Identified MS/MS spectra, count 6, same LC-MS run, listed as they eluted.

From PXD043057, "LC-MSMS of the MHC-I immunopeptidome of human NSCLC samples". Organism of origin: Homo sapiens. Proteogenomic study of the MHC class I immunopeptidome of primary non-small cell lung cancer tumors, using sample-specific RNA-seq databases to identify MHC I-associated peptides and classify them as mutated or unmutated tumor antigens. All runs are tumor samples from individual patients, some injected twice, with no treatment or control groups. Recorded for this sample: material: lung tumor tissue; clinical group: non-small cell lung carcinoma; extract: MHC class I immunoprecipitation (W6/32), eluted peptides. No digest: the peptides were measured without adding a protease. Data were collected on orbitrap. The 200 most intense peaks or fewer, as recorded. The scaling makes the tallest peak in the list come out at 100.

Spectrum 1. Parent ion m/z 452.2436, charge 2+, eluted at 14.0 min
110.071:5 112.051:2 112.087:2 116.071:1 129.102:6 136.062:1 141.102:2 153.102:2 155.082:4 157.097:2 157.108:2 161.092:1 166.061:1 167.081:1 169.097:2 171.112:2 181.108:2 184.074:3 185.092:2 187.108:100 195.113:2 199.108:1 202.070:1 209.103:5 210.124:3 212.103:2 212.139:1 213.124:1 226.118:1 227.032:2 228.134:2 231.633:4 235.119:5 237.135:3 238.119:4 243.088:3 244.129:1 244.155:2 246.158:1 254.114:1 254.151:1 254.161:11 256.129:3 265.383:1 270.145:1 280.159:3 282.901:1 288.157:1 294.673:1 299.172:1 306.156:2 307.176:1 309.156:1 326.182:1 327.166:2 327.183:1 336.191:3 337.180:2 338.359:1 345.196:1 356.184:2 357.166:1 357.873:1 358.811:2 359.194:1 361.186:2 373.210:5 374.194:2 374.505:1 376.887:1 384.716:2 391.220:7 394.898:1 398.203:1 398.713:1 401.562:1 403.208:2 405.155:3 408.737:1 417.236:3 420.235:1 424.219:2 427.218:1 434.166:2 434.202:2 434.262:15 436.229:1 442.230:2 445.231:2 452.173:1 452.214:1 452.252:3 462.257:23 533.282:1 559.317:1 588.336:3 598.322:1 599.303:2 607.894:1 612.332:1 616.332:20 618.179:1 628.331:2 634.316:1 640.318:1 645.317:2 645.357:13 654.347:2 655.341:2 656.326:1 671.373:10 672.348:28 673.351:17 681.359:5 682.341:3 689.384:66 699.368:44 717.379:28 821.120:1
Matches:
- RPHAPGTPA [secure]
Annotated peaks: 110.071 -> imm H, 112.087 -> imm R-17, 155.082 -> PG internal, 169.097 -> y_2-18, 171.112 -> TP-28 internal, 181.108 -> HA-28 internal, 187.108 -> y_2, 199.108 -> TP internal, 209.103 -> HA internal, 226.118 -> APG internal, 231.633 -> b_4^2, 235.119 -> PH internal, 237.135 -> b_2-17, 238.119 -> PGT-18 internal, 254.161 -> b_2, 256.129 -> PGT internal, 270.145 -> y_3-18, 280.159 -> b_5^2, 288.157 -> y_3, 306.156 -> PHA internal, 327.166 -> y_4-18, 359.194 -> b_7^2, 373.210 -> b_3-18, 374.194 -> y_8^2, 391.220 -> b_3, 398.713 -> b_8-18^2, 403.208 -> PHAP internal, 424.219 -> y_5-18, 434.262 -> a_4, 442.230 -> y_5, 445.231 -> b_4-17, 462.257 -> b_4, 588.336 -> a_6, 598.322 -> b_6-18, 599.303 -> b_6-17, 616.332 -> b_6, 689.384 -> a_7, 699.368 -> b_7-18, 717.379 -> b_7

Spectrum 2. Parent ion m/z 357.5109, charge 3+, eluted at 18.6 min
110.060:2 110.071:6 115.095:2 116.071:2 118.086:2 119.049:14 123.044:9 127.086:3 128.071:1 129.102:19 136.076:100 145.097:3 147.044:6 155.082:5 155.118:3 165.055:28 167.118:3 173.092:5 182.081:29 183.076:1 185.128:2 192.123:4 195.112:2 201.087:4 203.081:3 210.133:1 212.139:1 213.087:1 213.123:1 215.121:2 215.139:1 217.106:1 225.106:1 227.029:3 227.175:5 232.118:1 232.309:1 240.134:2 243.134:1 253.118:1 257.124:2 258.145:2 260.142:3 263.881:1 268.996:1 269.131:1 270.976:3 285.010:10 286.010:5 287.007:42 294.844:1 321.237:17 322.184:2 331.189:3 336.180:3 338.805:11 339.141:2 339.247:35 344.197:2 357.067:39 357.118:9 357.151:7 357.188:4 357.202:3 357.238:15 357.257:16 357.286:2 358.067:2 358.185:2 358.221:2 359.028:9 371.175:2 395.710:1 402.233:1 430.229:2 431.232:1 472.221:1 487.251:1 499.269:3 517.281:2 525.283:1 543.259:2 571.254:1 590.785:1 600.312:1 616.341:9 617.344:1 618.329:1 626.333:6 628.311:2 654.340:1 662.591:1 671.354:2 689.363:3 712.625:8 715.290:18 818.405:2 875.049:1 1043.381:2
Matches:
- KMKETAEAY [secure]
Annotated peaks: 136.076 -> imm Y, 182.081 -> y_1, 253.118 -> y_2, 260.142 -> b_2, 336.180 -> b_6-18^2, 430.229 -> KETA internal, 431.232 -> KETA internal isotope, 499.269 -> b_4-18, 517.281 -> b_4, 600.312 -> b_5-18, 618.329 -> b_5, 671.354 -> b_6-18, 689.363 -> b_6, 818.405 -> b_7

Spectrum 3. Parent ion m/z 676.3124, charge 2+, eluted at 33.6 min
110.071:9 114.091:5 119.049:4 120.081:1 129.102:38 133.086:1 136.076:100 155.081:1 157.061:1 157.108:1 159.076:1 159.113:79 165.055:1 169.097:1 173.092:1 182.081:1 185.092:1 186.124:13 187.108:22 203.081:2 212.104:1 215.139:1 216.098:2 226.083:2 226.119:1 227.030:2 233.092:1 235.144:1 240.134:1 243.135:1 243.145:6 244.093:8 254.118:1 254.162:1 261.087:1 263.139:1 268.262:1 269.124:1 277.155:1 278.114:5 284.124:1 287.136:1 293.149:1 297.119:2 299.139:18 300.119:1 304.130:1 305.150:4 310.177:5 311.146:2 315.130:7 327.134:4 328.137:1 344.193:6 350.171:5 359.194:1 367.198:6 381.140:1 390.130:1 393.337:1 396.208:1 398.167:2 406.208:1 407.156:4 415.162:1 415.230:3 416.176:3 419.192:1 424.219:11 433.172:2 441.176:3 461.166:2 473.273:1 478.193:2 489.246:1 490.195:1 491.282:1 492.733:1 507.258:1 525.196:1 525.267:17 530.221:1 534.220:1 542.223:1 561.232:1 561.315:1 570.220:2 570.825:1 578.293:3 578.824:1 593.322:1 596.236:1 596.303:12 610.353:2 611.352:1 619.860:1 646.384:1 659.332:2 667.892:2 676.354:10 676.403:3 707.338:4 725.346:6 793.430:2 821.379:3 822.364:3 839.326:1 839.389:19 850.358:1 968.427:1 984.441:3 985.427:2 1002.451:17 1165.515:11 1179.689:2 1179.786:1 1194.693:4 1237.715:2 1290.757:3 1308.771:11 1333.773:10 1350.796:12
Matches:
- SVYYNEATGGKY [secure]
Annotated peaks: 136.076 -> imm Y, 155.081 -> AT-18 internal, 159.076 -> TG internal, 159.113 -> a_2, 169.097 -> b_2-18, 173.092 -> AT internal, 182.081 -> y_1, 186.124 -> GK internal, 187.108 -> b_2, 216.098 -> TGG internal, 226.083 -> NE-18 internal, 235.144 -> VY-28 internal, 243.145 -> GGK internal, 244.093 -> NE internal, 263.139 -> VY internal, 278.114 -> YN internal, 287.136 -> ATGG internal, 293.149 -> y_2-17, 297.119 -> NEA-18 internal, 299.139 -> YY-28 internal, 310.177 -> y_2, 315.130 -> NEA internal, 327.134 -> YY internal, 328.137 -> YY internal isotope, 344.193 -> TGGK internal, 350.171 -> b_3, 367.198 -> y_3, 406.208 -> y_4-18, 407.156 -> YNE internal, 416.176 -> NEAT internal, 424.219 -> y_4, 441.176 -> YYN internal, 478.193 -> YNEA internal, 507.258 -> y_5-18, 525.267 -> y_5, 570.220 -> YYNE internal, 578.293 -> y_6-18, 596.303 -> y_6, 707.338 -> y_7-18, 725.346 -> y_7, 821.379 -> y_8-18, 822.364 -> y_8-17, 839.389 -> y_8, 984.441 -> y_9-18, 985.427 -> b_9, 1002.451 -> y_9, 1165.515 -> y_10

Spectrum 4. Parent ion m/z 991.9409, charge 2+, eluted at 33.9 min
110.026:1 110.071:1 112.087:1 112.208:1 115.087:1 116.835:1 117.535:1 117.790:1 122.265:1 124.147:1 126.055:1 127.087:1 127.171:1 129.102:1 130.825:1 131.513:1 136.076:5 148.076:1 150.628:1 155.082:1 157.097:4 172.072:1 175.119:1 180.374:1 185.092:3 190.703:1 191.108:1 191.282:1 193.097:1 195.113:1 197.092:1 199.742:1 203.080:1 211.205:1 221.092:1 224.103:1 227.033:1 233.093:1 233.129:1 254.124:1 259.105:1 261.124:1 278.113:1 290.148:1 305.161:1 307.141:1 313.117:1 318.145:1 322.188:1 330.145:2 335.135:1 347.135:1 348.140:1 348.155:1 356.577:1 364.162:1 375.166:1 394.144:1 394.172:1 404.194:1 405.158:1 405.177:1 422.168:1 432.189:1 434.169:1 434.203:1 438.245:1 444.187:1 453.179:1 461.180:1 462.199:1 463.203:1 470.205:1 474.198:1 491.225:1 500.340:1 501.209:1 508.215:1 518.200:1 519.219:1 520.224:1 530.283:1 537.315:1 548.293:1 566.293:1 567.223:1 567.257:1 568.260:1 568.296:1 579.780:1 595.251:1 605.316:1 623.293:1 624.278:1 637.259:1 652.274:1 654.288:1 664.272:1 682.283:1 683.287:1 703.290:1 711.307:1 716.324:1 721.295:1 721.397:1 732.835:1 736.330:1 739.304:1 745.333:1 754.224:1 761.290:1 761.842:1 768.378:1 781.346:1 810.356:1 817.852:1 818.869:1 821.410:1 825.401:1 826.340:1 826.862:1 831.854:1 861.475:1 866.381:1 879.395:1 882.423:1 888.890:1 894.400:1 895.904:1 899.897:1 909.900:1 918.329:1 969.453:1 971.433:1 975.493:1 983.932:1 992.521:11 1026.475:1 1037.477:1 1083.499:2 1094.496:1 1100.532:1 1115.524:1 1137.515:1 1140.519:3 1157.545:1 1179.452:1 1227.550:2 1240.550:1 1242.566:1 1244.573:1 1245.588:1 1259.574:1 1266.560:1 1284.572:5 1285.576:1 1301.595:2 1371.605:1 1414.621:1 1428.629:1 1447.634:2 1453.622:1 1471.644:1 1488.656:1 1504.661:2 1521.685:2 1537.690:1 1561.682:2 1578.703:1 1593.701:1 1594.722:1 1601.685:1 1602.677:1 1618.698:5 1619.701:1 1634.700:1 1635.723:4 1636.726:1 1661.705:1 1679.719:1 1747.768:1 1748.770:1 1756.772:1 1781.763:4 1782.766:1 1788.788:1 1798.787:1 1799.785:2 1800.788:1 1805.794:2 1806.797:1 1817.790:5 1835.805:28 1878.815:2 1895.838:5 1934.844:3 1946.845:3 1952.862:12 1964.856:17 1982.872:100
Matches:
- SPYGGGYGSGGGSGGYGSRRF [probable]
Annotated peaks: 112.087 -> imm R-17, 136.076 -> imm Y, 148.076 -> y_1-18, 157.097 -> a_2, 172.072 -> GGG internal, 185.092 -> b_2, 259.105 -> GSGG internal, 278.113 -> YGG internal, 305.161 -> y_2-17, 318.145 -> PYG internal, 322.188 -> y_2, 330.145 -> b_3-18, 335.135 -> YGGG internal, 348.155 -> b_3, 375.166 -> PYGG internal, 405.177 -> b_4, 432.189 -> PYGGG internal, 434.203 -> a_5, 444.187 -> b_5-18, 462.199 -> b_5, 463.203 -> b_5 isotope, 491.225 -> a_6, 501.209 -> b_6-18, 519.219 -> b_6, 520.224 -> b_6 isotope, 548.293 -> y_4-17, 595.251 -> PYGGGY internal, 605.316 -> y_5-17, 654.288 -> a_7, 664.272 -> b_7-18, 682.283 -> b_7, 683.287 -> b_7 isotope, 711.307 -> a_8, 721.295 -> b_8-18, 732.835 -> y_15^2, 739.304 -> b_8, 768.378 -> y_6-17, 781.346 -> y_17-17^2, 825.401 -> y_7-17, 826.340 -> b_9, 882.423 -> y_8-17, 899.897 -> y_19^2, 969.453 -> y_9-17, 1026.475 -> y_10-17, 1083.499 -> y_11-17, 1100.532 -> y_11, 1140.519 -> y_12-17, 1157.545 -> y_12, 1227.550 -> y_13-17, 1244.573 -> y_13, 1245.588 -> y_13 isotope, 1284.572 -> y_14-17, 1285.576 -> y_14-17 isotope, 1301.595 -> y_14, 1447.634 -> y_15-17, 1504.661 -> y_16-17, 1521.685 -> y_16, 1561.682 -> y_17-17, 1578.703 -> y_17, 1618.698 -> y_18-17, 1619.701 -> y_18-17 isotope, 1635.723 -> y_18, 1636.726 -> y_18 isotope, 1661.705 -> b_19, 1781.763 -> y_19-17, 1782.766 -> y_19-17 isotope, 1798.787 -> y_19, 1799.785 -> b_20-18, 1800.788 -> b_20-18 isotope, 1817.790 -> b_20, 1878.815 -> y_20-17, 1895.838 -> y_20, 1982.872 -> prec

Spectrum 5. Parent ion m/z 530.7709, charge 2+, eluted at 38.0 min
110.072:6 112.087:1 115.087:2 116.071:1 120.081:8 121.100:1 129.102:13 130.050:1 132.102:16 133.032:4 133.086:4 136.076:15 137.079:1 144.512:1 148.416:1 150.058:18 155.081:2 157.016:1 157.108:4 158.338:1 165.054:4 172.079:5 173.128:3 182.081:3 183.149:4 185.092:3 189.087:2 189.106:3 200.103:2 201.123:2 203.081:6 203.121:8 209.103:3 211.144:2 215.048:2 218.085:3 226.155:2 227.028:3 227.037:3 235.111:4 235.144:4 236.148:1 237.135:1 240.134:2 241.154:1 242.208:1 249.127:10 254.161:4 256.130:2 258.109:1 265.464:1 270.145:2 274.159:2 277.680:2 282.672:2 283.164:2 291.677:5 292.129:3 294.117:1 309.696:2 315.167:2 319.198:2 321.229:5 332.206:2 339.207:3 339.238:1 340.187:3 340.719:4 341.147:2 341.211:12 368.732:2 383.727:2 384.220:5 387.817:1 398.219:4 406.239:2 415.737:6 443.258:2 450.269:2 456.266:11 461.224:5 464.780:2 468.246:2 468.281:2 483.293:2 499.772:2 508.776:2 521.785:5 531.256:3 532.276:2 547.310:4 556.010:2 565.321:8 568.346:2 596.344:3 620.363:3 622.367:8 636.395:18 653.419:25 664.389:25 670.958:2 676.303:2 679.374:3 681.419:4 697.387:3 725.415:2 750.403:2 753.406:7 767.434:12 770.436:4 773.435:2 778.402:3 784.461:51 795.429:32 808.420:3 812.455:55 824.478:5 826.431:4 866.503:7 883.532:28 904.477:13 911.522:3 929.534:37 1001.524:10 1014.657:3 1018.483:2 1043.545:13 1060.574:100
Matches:
- KPLEQTECL [probable]
Annotated peaks: 132.102 -> y_1, 226.155 -> b_2, 235.111 -> y_2, 321.229 -> b_3-18, 339.238 -> b_3, 450.269 -> b_4-18, 468.281 -> b_4, 568.346 -> a_5, 596.344 -> b_5, 679.374 -> b_6-18, 697.387 -> b_6, 808.420 -> b_7-18, 826.431 -> b_7

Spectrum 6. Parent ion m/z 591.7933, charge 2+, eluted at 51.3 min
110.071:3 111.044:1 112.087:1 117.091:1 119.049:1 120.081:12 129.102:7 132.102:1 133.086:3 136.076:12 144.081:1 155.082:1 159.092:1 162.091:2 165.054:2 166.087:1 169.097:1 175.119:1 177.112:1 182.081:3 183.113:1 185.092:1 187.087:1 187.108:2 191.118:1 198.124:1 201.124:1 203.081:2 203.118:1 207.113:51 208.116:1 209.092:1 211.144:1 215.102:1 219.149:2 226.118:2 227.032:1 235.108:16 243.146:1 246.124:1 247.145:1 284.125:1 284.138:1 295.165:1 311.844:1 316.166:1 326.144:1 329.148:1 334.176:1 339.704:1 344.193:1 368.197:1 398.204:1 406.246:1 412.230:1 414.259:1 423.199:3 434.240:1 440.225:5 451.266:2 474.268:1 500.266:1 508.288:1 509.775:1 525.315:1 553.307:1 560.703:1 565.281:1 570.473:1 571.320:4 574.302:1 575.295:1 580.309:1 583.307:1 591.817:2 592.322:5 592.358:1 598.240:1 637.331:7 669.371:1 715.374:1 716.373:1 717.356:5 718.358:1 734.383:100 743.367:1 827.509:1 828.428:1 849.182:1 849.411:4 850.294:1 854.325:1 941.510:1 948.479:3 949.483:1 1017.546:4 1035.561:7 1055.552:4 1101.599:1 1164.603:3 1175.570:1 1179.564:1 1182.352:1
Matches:
- SFVDPGERLY [secure]
Annotated peaks: 112.087 -> imm R-17, 120.081 -> imm F, 136.076 -> imm Y, 155.082 -> PG internal, 182.081 -> y_1, 187.108 -> VD-28 internal, 207.113 -> a_2, 208.116 -> a_2 isotope, 215.102 -> VD internal, 219.149 -> FV-28 internal, 235.108 -> b_2, 247.145 -> FV internal, 284.125 -> PGE internal, 295.165 -> y_2, 316.166 -> b_3-18, 334.176 -> b_3, 434.240 -> y_3-17, 440.225 -> PGER internal, 451.266 -> y_3, 553.307 -> PGERL internal, 580.309 -> y_4, 637.331 -> y_5, 716.373 -> y_6-18, 717.356 -> y_6-17, 718.358 -> y_6-17 isotope, 734.383 -> y_6, 849.411 -> y_7, 948.479 -> y_8, 949.483 -> y_8 isotope